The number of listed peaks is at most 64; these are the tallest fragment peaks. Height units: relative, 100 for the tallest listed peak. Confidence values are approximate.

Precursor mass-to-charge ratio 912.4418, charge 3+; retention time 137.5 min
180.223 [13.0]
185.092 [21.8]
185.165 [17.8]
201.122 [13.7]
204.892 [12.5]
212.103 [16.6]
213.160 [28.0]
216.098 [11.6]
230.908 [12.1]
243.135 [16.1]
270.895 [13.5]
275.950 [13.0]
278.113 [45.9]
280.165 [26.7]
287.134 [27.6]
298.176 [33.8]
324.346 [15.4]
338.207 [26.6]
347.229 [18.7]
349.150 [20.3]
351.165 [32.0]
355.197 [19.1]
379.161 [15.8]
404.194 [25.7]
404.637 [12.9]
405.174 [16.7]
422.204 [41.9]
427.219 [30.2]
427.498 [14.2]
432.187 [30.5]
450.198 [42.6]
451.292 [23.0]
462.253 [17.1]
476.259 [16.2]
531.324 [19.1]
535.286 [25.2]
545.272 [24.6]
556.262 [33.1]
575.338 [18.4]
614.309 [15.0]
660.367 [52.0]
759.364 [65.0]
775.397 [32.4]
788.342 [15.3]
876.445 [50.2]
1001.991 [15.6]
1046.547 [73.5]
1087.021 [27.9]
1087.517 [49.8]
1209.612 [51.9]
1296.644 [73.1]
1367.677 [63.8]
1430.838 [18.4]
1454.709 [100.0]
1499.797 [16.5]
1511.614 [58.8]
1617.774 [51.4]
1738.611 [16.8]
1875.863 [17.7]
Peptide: ATGGYIPSLEEYSASYGLTDEKLDR [almost certain]
PTMs: none; Elemental formula: C120H183N29O44; Calculated monoisotopic mass: 2734.2974 Da; Intensity explained: 63%; Cleavages seen: 14 of 24; Species: Chlorobaculum tepidum; Precursor neutral mass: 2734.304 Da; Stretches of unproven order: A1-G4, P7-L9, G17-L18, K22-R25
Ions assigned: {"int. PS": 185.092, "int. SL": 201.122, "b(3)-H2O": 212.103, "int. TGG": 216.098, "int. LE": 243.135, "int. GGY": 278.113, "int. IPS-H2O": 280.165, "b(4)": 287.134, "int. IPS": 298.176, "int. TGGY": 379.161, "a(5)": 422.204, "int. PSLE": 427.219, "b(5)-H2O": 432.187, "b(5)": 450.198, "y(4)": 531.324, "b(6)-H2O": 545.272, "int. PSLEE": 556.262, "y(5)": 660.367, "y(6)": 775.397, "y(7)": 876.445, "y(9)": 1046.547, "y(19)^2": 1087.021, "y(19)^2 isotope": 1087.517, "y(10)": 1209.612, "y(11)": 1296.644, "y(12)": 1367.677, "y(13)": 1454.709, "y(14)": 1617.774, "y(16)": 1875.863}

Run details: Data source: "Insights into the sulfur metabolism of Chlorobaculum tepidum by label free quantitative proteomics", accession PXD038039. This one is from Chlorobaculum tepidum TLS. The protease here was trypsin. The experiment used HCD for fragmentation.